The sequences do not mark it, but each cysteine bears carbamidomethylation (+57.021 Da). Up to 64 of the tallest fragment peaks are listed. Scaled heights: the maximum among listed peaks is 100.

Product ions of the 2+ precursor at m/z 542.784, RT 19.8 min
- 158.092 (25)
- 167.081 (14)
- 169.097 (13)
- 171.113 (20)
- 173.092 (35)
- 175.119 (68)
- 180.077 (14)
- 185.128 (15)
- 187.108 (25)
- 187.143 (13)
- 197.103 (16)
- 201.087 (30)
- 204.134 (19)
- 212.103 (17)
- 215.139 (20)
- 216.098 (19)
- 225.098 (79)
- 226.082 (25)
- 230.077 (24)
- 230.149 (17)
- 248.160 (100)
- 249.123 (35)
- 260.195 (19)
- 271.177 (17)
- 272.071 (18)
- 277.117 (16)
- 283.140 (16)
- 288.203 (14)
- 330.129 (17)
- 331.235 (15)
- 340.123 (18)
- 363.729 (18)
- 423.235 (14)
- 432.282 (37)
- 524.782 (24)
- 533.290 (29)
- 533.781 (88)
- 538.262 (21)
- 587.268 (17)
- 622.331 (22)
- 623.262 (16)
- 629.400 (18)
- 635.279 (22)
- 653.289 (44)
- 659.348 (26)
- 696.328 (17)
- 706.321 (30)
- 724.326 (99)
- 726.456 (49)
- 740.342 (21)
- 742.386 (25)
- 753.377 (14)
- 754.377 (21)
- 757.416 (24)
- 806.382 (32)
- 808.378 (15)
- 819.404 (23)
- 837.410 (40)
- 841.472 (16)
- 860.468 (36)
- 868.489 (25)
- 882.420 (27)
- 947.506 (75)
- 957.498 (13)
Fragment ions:
y2 +TK	248.160
y4 +AI	432.282
y8	860.468
y9 +S	947.506
b2 +HS	225.098
b5 +EAL	538.262
b6 +D	653.289
b7 +A	724.326
b8 +I	837.410
y2-H2O	230.149
b6-H2O	635.279
b7-H2O	706.321
b8-H2O	819.404
a2	197.103
a7	696.328
parent-H2O++	533.781
internal AL	185.128
internal IT-CO	187.143
internal IT	215.139
Assignment: HSEALDAITK
Match probability: 99%
Formula: C46H77N13O17
Theoretical neutral mass: 1083.5560 Da
Intensity explained: 44%
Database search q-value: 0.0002
Precursor neutral mass: 1083.553 Da
Apparently also in the isolation window: AEEMAQTFR/2 at m/z 541.75, with y1 175.119, b2 201.087, b3 330.129, y3 423.235, y5 622.331, y6 753.377, y7 882.420

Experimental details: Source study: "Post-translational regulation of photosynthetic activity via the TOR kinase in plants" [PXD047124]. Species: Nicotiana benthamiana. Experimental condition: material: leaf; treatment: biotin labelling; time: 30 min; extract: streptavidin enrichment of biotinylated proteins. Protease: trypsin. Instrument and fragmentation method: Q Exactive, HCD.